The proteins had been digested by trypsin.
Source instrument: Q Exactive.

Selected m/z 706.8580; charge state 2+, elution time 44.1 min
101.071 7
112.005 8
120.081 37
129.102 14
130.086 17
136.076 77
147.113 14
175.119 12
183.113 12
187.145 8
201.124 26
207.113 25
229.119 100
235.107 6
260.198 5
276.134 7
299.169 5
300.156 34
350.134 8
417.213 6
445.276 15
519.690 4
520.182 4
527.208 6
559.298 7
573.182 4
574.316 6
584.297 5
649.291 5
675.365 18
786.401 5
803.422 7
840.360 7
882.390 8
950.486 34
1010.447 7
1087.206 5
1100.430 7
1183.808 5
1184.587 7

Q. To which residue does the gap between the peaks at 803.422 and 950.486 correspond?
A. Peak-to-peak difference 147.064; matches phenylalanine (F), residue mass 147.068.

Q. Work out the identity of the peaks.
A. 147.11 -> y1 | 260.20 -> y2 | 445.28 -> y4 | 574.32 -> y5 | 675.37 -> y6 | 803.42 -> y7 | 950.49 -> y8 | 1184.59 -> y10 | 229.12 -> b2 | 300.16 -> b3 | 129.10 -> y1-H2O | 130.09 -> y1-NH3 | 786.40 -> y7-NH3 | 584.30 -> y10-NH3++ | 201.12 -> a2 | 207.11 -> internal AY-CO | 235.11 -> internal AY | 276.13 -> internal FQ | 299.17 -> internal NAL | 350.13 -> internal DAY | 101.07 -> Imm-Q | 120.08 -> Imm-F | 136.08 -> Imm-Y

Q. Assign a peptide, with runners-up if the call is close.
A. IDAYFQTENALK
Confidence in the match: high, 99%